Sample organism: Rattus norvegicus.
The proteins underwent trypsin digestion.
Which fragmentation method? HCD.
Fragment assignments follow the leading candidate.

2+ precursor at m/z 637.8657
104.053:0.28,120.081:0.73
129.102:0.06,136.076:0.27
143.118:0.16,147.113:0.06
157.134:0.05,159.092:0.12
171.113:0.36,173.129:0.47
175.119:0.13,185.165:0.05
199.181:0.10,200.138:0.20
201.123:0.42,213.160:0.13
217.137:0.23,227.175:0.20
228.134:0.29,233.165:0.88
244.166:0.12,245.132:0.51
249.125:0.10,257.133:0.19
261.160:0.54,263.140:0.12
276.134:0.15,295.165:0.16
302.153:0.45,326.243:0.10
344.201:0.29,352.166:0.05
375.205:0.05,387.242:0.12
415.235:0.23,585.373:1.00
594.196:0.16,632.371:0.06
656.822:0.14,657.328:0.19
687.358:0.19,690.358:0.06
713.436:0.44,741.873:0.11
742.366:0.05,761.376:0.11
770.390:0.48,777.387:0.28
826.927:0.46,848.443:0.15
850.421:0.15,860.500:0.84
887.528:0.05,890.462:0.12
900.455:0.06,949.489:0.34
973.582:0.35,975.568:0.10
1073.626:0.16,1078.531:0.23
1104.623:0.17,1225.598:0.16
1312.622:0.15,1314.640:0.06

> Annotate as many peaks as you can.
ion	m/z
y1 +R	175.119
y5	585.373
y6 +Q	713.436
y7 +F	860.500
y8 +L	973.582
y9 +M	1104.623
b2 +VA	171.113
b3 +M	302.153
b4 +L	415.235
b7-NH3	770.390
a2	143.118
a4	387.242
imm(M)	104.053
imm(F)	120.081

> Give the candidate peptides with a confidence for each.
{"VAMLFQPTVLR": 0.99}